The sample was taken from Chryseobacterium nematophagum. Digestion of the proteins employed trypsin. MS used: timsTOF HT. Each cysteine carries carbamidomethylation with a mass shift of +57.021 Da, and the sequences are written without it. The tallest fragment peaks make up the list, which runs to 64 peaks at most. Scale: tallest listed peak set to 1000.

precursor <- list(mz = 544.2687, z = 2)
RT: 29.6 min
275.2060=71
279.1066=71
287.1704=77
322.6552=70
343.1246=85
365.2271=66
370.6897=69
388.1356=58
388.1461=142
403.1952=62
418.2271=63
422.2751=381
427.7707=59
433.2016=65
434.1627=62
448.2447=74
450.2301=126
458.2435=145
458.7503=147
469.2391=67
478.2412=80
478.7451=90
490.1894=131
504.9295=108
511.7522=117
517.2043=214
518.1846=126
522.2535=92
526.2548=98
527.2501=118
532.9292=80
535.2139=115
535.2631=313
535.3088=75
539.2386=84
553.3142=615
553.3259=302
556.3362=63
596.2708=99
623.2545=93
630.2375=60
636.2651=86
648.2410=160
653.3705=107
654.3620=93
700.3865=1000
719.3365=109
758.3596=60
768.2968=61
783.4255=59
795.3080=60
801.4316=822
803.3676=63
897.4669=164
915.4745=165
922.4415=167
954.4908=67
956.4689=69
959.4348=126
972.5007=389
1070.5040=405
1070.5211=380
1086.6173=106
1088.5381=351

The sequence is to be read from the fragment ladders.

The neutral mass is 1086.523 Da for the 2+ precursor at m/z 544.2687.

y ions, from the C-terminus, starting at water plus a proton (19.018):
y2 275.2060: +256.1882 = tentatively K + K
y3 422.2751: +147.0691 = F
y4 553.3142: +131.0391 = M
y5 700.3865: +147.0723 = F
y6 801.4316: +101.0451 = T
y7 915.4745: +114.0429 = N
y8 972.5007: +57.0262 = G
Last y ion to whole peptide (MH+): 115.03 = tentatively D

b series, N-terminal end first, starting from the mass of a proton (1.007):
b? 388.1461: +387.1388 = unidentified residues
b? 535.2139: +147.0678 = F

Combined: {115.03}GNTFMF{256.1882}. These steps give only the mass of each gap.

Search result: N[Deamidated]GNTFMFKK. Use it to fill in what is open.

115.03 = N[Deamidated] (calculated 115.027)
256.1882 = KK (calculated 256.190)
The whole peptide comes to 1086.517 Da, against 1086.523 measured.

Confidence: 99%
Fragment matches:
275.2060  y2
388.1461  b4
422.2751  y3
458.2435  y7++
478.2412  y8-NH3++
478.7451  y8-NH3++ isotope
517.2043  b5-H2O
518.1846  b5-NH3
535.2139  b5
535.2631  p-H2O++
535.3088  y4-H2O
553.3142  y4
648.2410  b6-H2O
700.3865  y5
783.4255  y6-H2O
795.3080  b7-H2O
801.4316  y6
897.4669  y7-H2O
915.4745  y7
954.4908  y8-H2O
972.5007  y8